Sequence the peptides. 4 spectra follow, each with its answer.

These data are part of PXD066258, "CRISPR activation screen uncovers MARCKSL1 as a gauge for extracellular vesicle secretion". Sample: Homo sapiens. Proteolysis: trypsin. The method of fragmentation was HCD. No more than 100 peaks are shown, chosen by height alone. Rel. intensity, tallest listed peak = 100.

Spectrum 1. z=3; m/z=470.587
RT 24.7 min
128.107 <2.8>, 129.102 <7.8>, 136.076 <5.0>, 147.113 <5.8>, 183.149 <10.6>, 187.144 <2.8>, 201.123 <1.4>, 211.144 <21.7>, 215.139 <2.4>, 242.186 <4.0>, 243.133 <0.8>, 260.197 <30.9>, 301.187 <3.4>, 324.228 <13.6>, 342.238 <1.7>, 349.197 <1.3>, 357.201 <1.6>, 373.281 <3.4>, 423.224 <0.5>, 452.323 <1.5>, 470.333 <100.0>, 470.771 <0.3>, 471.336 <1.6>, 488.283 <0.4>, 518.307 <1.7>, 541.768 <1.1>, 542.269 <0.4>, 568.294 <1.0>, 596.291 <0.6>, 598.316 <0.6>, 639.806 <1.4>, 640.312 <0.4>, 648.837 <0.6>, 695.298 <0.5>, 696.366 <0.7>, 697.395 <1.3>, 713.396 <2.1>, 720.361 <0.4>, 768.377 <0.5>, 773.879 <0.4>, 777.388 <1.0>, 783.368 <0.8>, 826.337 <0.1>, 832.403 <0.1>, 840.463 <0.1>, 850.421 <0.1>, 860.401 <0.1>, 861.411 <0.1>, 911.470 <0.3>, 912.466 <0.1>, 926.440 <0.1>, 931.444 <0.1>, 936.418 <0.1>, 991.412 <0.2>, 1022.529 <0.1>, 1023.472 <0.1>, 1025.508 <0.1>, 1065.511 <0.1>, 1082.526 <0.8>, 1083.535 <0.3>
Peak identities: 147.113 -> y1; 423.224 -> y3; 783.368 -> y6; 911.470 -> y7; 1025.508 -> y8; 1082.526 -> y9; 541.768 -> y9 2+; 598.316 -> y10 2+; 648.837 -> y11 2+; 215.139 -> b2; 129.102 -> y1-H2O; 1065.511 -> y9-NH3; 187.144 -> a2; 542.269 -> y9 2+ iso1; 912.466 -> y7 iso1; 1083.535 -> y9 iso1
Best hit: ITIGNKTC(+57.02)VFEK
Match confidence: fairly confident, 90%
Share of listed intensity explained: 10%

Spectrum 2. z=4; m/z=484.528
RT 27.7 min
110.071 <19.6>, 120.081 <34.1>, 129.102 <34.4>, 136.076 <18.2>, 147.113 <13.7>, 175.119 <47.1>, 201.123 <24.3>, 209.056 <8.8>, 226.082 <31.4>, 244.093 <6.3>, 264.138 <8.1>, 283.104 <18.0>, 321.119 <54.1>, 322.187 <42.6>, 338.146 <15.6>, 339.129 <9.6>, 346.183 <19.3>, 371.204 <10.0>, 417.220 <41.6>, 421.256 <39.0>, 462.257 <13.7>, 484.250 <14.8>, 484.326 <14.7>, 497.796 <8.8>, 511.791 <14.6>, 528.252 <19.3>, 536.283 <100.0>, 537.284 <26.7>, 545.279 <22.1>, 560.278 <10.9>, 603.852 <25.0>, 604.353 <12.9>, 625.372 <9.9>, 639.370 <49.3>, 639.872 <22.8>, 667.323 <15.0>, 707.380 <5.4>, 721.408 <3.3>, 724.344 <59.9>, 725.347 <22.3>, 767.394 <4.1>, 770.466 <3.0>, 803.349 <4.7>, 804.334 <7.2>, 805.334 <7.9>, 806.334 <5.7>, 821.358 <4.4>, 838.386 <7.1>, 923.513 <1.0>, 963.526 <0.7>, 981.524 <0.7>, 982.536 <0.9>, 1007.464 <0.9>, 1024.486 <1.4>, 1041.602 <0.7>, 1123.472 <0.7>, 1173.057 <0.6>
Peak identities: 175.119 -> y1; 346.183 -> y3; 417.220 -> y4; 545.279 -> y5; 923.513 -> b8; 462.257 -> b8 2+; 511.791 -> b9 2+; 603.852 -> b11 2+; 639.370 -> b12 2+; 528.252 -> y5-NH3; 120.081 -> b2-NH3 2+; 421.256 -> int. HVLA; 110.071 -> immonium H; 604.353 -> b11 2+ iso1; 639.872 -> b12 2+ iso1
Best hit: RVSEKVSHVLAALQAGNR
Match confidence: fairly confident, 90%
Share of listed intensity explained: 37%

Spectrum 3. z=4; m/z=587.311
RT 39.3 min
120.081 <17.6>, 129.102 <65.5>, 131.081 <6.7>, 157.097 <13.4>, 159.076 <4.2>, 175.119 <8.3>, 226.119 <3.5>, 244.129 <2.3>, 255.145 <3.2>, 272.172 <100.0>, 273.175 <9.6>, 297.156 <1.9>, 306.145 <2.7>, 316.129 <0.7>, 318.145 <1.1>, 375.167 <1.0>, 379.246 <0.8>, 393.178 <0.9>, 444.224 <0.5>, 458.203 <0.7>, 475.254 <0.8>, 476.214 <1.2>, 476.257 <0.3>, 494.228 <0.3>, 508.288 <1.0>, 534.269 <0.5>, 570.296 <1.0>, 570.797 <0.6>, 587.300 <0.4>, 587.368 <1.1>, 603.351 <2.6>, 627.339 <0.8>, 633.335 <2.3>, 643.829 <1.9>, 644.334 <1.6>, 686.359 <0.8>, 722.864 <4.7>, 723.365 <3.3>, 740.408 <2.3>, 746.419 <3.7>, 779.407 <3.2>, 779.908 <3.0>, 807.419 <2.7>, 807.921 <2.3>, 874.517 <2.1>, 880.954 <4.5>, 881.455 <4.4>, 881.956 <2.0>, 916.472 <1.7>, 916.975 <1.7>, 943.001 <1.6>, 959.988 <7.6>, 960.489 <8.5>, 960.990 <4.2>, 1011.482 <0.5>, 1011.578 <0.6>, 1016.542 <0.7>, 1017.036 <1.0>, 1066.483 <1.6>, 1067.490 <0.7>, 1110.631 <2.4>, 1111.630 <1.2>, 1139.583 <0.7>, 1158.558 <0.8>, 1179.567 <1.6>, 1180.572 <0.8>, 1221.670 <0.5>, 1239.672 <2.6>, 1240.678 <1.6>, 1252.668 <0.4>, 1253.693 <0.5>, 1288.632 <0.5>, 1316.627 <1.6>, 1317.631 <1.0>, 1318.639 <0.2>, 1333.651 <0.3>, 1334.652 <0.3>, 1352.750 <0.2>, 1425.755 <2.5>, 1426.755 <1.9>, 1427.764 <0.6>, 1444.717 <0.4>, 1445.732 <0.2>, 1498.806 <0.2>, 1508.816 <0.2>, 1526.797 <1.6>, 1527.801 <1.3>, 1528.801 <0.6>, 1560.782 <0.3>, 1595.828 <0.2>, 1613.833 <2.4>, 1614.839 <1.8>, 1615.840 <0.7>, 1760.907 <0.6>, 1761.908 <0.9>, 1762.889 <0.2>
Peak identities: 175.119 -> y1; 272.172 -> y2; 534.269 -> y4; 633.335 -> y5; 746.419 -> y6; 874.517 -> y7; 1011.578 -> y8; 1253.693 -> y10; 943.001 -> y15 2+; 1016.542 -> y16 2+; 157.097 -> b2; 244.129 -> b3; 255.145 -> y2-NH3; 226.119 -> b3-H2O; 297.156 -> b4-H2O; 444.224 -> b5-H2O; 129.102 -> a2; 131.081 -> int. SA-CO; 159.076 -> int. SA; 306.145 -> int. SAF; 316.129 -> int. WE; 375.167 -> int. STW; 379.246 -> int. LHK; 393.178 -> int. SAFS; 475.254 -> int. IVFD; 508.288 -> int. KELH; 120.081 -> immonium F; 273.175 -> y2 iso1; 476.257 -> int. IVFD iso1; 1017.036 -> y16 2+ iso1
Best hit: GVSAFSTWEKELHKIVFDPR
Match confidence: fairly confident, 90%
Share of listed intensity explained: 71%

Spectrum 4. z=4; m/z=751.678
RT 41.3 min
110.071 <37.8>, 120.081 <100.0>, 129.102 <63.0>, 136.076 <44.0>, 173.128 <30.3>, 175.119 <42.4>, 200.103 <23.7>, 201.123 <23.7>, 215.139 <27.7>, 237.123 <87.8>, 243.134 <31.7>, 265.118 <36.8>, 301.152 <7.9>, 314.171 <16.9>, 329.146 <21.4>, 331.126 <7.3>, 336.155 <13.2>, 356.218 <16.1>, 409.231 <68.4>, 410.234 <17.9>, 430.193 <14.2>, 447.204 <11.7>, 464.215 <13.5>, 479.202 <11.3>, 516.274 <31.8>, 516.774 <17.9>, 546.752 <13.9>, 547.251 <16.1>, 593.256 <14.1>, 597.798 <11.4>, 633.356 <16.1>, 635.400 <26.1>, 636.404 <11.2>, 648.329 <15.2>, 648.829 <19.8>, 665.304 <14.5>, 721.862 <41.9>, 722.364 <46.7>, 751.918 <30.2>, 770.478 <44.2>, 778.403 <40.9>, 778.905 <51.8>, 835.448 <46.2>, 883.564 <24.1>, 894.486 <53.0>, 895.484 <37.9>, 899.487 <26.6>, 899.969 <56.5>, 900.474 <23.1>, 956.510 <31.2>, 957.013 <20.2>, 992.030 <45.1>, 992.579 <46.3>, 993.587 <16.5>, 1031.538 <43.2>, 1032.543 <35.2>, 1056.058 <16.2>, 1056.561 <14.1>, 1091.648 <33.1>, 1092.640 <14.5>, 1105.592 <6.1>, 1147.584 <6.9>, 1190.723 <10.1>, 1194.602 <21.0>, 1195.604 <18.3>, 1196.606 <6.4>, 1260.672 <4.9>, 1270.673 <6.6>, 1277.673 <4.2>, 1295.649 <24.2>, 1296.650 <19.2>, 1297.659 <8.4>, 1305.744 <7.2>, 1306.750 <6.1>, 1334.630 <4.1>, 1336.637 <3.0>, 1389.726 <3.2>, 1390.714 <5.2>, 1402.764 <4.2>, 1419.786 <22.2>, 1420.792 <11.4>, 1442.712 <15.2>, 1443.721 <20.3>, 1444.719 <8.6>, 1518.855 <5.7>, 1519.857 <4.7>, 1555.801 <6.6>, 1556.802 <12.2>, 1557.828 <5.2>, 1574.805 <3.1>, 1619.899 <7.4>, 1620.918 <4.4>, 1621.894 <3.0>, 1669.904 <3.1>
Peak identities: 633.356 -> y6; 992.579 -> y9; 1091.648 -> y10; 1190.723 -> y11; 1305.744 -> y12; 1419.786 -> y13; 1518.855 -> y14; 1619.899 -> y15; 770.478 -> b7; 883.564 -> b8; 129.102 -> y1-H2O; 1402.764 -> y13-NH3; 120.081 -> immonium F; 993.587 -> y9 iso1; 1306.750 -> y12 iso1; 1420.792 -> y13 iso1; 1519.857 -> y14 iso1
Best hit: KIILSTNIAETSITVNDVVFVIDSGKVK
Match confidence: fairly confident, 90%
Share of listed intensity explained: 20%